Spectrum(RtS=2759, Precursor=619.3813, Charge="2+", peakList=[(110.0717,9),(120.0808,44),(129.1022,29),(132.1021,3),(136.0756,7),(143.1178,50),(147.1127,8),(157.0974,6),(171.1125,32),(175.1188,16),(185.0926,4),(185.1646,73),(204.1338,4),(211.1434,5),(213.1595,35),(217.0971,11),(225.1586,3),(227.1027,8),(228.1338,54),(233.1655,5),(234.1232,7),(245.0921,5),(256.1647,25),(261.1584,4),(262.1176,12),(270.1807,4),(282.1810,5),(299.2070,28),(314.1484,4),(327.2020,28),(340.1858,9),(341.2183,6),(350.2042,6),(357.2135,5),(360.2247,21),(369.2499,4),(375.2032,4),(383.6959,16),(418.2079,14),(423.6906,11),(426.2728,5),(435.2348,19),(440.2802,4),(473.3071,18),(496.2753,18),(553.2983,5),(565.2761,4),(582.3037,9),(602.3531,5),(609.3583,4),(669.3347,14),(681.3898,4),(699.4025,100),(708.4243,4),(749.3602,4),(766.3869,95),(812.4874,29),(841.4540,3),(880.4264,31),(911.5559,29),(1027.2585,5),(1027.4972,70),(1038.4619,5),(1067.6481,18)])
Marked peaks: y1 +K 147.1127, y2 +G 204.1338, y3 +K[Formyl] 360.2247, y4 +L 473.3071, y5 +E 602.3531, y6 +P 699.4025, y6²⁺ 350.2042, y7 +L 812.4874, y8 +V 911.5559, y10 +GV 1067.6481, b2 +AV 171.1125, b3 +G 228.1338, b4 +V 327.2020, b5 +V 426.2728, y1-H2O 129.1022, y6-H2O 681.3898, a2 143.1178, a4 299.2070, VGV internal 256.1647, LPE internal 340.1858, GVVL internal 369.2499, PELK[Formyl] internal 496.2753, PELK[Formyl]G internal 553.2983
Candidate: AVGVVLPELK[Formyl]GK
Confidence: 90%
Also possible: n/a
Calculated mass: 1236.7442 Da
Error: +3.1 ppm
Cleavages seen: 10 of 11
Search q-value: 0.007

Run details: The proteins were cleaved with trypsin. Fragment spectra were generated by HCD and measured on Q Exactive.